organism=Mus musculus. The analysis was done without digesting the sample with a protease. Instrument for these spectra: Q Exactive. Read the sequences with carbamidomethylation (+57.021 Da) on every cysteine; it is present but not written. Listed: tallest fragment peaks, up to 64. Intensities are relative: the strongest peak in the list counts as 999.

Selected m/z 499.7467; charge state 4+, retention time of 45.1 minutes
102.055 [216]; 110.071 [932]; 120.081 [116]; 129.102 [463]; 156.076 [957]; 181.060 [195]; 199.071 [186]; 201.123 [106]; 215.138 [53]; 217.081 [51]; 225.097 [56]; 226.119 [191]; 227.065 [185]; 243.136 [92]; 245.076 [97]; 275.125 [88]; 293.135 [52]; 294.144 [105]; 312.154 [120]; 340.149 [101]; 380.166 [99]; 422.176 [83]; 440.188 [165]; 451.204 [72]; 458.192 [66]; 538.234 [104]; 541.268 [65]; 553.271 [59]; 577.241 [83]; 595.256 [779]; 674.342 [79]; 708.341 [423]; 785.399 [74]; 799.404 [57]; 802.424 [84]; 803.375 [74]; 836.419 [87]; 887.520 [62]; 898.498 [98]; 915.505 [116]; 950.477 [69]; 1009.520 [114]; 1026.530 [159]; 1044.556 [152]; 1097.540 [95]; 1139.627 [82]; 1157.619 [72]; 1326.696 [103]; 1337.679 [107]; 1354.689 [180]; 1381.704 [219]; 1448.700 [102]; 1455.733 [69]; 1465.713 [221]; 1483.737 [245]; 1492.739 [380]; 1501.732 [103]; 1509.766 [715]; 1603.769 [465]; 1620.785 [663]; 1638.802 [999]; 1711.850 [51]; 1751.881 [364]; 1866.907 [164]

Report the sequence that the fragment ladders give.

Precursor (4+) at m/z 499.7467: neutral mass 1994.958 Da.

Series: y; read from: C-terminus; start: water plus a proton (19.018):
y1 156.076: +137.058 = H
y2 293.135: +137.059 = H
y3 380.166: +87.031 = S
y4 451.204: +71.038 = A
y5 538.234: +87.030 = S
y6 595.256: +57.022 = G
y7 708.341: +113.085 = L/I
y9 950.477: +242.136 = tentatively E + L/I, or K + N, order unknown
y10 1097.540: +147.063 = F
y12 1381.704: +284.164 = tentatively Q + R, order unknown
y13 1509.766: +128.062 = Q
y14 1638.802: +129.036 = E
y15 1751.881: +113.079 = L/I
y16 1866.907: +115.026 = D
What is left from the last y ion to MH+: 129.06 = E

From these steps alone: EDLEQ[284.164]F[242.136]LGSASHH. Each L may be isoleucine.

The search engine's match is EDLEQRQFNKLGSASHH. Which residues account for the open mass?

284.164 Da is RQ, whose residues add up to 284.160.
242.136 Da is NK, whose residues add up to 242.138.
Its calculated mass is 1994.956 Da, and the precursor gives 1994.958.

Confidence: 99%
What each peak is:
- 102.055: a1+
- 110.071: immonium H
- 120.081: immonium F
- 156.076: y1+
- 217.081: a2+
- 225.097: SH internal
- 227.065: b2-H2O+
- 245.076: b2+
- 275.125: y2-H2O+
- 293.135: y2+
- 340.149: b3-H2O+
- 380.166: y3+
- 451.204: y4+
- 538.234: y5+
- 577.241: y6-H2O+
- 595.256: y6+
- 708.341: y7+
- 950.477: y9+
- 1097.540: y10+
- 1381.704: y12+
- 1492.739: y13-NH3+
- 1509.766: y13+
- 1620.785: y14-H2O+
- 1638.802: y14+
- 1751.881: y15+
- 1866.907: y16+